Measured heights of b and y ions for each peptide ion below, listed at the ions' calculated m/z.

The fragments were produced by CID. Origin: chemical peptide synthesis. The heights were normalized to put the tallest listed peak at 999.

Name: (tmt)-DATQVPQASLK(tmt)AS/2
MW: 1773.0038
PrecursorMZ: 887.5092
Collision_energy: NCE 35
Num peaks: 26
345.197 90 b1
416.234 40 b2
515.808 10 y8^2
517.282 60 b3
534.345 80 y3
629.372 40 y10^2
645.341 430 b4
647.429 40 y4
679.896 10 y11^2
715.414 50 y12^2
734.461 70 y5
744.409 629 b5
799.469 380 b11^2
805.498 70 y6
834.988 320 b12^2
841.462 20 b6
933.557 20 y7
969.520 30 b7
1030.609 999 y8
1040.557 40 b8
1127.589 20 b9
1129.678 120 y9
1240.673 40 b10
1257.736 60 y10
1358.784 40 y11
1429.821 50 y12

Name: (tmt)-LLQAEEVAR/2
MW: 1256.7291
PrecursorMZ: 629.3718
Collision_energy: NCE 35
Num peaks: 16
246.156 30 y2
343.254 569 b1
345.224 440 y3
456.338 490 b2
458.248 150 y8^2
474.267 659 y4
584.397 529 b3
603.310 100 y5
655.434 320 b4
674.347 340 y6
784.477 899 b5
802.405 410 y7
913.519 999 b6
915.489 939 y8
1012.588 390 b7
1083.625 400 b8

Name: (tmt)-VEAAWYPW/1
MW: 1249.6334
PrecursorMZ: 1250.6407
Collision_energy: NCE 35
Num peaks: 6
458.281 50 b2
529.318 60 b3
600.355 180 b4
786.435 420 b5
949.498 999 b6
1046.551 120 b7

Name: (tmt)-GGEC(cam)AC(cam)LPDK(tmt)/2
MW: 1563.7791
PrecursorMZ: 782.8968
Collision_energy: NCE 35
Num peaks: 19
287.192 30 b1
344.213 40 b2
376.276 999 y1
431.239 10 y5^2
473.256 210 b3
491.303 40 y2
588.355 819 y3
633.286 150 b4
701.440 190 y4
704.323 210 b5
861.470 150 y5
864.354 519 b6
932.507 120 y6
977.438 579 b7
1074.491 30 b8
1092.538 200 y7
1189.518 999 b9
1221.581 20 y8
1278.602 40 y9

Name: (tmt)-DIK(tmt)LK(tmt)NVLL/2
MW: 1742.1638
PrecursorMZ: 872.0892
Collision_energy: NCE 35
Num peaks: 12
345.197 60 b1
458.281 20 b2
643.444 240 b5^2
699.994 539 y8^2
700.466 999 b6^2
750.000 549 b7^2
806.542 939 b8^2
815.539 410 b3
928.623 120 b4
1285.881 50 b5
1398.981 50 y8
1399.924 30 b6

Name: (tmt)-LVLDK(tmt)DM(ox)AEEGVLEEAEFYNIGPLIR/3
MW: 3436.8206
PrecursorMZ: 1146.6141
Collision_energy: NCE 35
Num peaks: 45
343.254 49 b1
442.323 97 b2
473.279 49 y8^2
498.340 341 y4
555.361 609 y5
571.863 487 b6^2
645.381 24 b7^2
668.445 171 y6
670.434 414 b4
680.899 49 b8^2
745.420 146 b9^2
782.488 341 y7
809.942 195 b10^2
838.453 317 b11^2
887.987 682 b12^2
944.529 487 b13^2
945.552 512 y8
1009.050 341 b14^2
1027.692 73 b5
1073.571 585 b15^2
1075.044 49 y19^2
1092.620 487 y9
1109.090 487 b16^2
1173.611 463 b17^2
1221.663 414 y10
1247.145 341 b18^2
1292.700 439 y11
1328.677 317 b19^2
1384.704 463 y22^2
1385.698 463 b20^2
1421.742 366 y12
1442.218 999 y23^2
1470.751 901 b22^2
1489.834 49 b9
1498.760 97 y24^2
1548.294 146 y25^2
1550.785 390 y13
1575.820 97 b24^2
1618.876 49 b10
1632.362 244 b25^2
1663.869 341 y14
1762.937 49 y15
1774.966 49 b12
1819.959 171 y16
1949.001 73 y17

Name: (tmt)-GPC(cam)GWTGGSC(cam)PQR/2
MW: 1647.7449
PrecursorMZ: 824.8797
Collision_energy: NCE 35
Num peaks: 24
287.192 222 b1
352.661 111 y6^2
400.230 333 y3
431.695 943 y8^2
544.275 333 b3
553.246 55 y10^2
560.261 166 y4
601.297 222 b4
647.293 500 y5
681.788 111 y12^2
704.314 222 y6
761.336 721 y7
787.376 777 b5
862.384 833 y8
888.424 555 b6
945.445 222 b7
1002.466 222 b8
1048.463 333 y9
1089.499 555 b9
1105.484 500 y10
1249.529 999 b10
1265.515 166 y11
1362.568 666 y12
1474.641 500 b12

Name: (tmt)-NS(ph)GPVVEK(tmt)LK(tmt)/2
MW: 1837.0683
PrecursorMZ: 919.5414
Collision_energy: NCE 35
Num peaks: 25
344.213 120 b1
376.276 220 y1
489.360 130 y2
511.211 130 b2
537.868 30 y5^2
568.233 20 b3
587.402 20 y6^2
635.929 40 y7^2
664.439 290 y8^2
665.286 30 b4
675.365 60 b8^2
731.907 300 b9^2
747.938 40 y9^2
764.354 70 b5
846.618 400 y3
863.423 250 b6
975.660 270 y4
992.465 170 b7
1074.729 150 y5
1173.797 30 y6
1270.850 160 y7
1327.871 999 y8
1349.723 50 b8
1462.807 110 b9
1494.870 20 y9

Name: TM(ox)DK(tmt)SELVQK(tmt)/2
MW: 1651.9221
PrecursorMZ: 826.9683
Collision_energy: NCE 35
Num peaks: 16
376.276 100 y1
504.334 80 y2
603.403 50 y3
639.334 30 b9^2
645.413 999 y7^2
702.927 140 y8^2
716.487 120 y4
721.375 40 b4
776.444 50 y9^2
808.407 30 b5
845.529 50 y5
932.561 40 y6
937.450 50 b6
1050.534 40 b7
1149.602 50 b8
1277.661 40 b9

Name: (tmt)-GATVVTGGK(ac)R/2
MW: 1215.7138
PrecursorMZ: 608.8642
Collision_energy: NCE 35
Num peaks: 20
175.119 140 y1
287.192 250 b1
330.195 220 y6^2
345.224 140 y2
358.229 330 b2
402.246 120 y3
430.253 40 y8^2
459.267 779 y4
465.772 70 y9^2
521.808 40 b9^2
558.345 999 b4
560.315 500 y5
657.413 859 b5
659.383 679 y6
758.452 949 y7
815.482 300 b7
859.500 539 y8
872.504 410 b8
930.537 290 y9
1042.609 559 b9

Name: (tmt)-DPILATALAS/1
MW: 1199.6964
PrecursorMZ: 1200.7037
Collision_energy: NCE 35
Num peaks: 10
345.197 60 b1
442.250 20 b2
555.334 170 b3
668.418 360 b4
739.455 430 b5
840.503 380 b6
856.514 30 y9
911.540 789 b7
1024.624 999 b8
1095.661 899 b9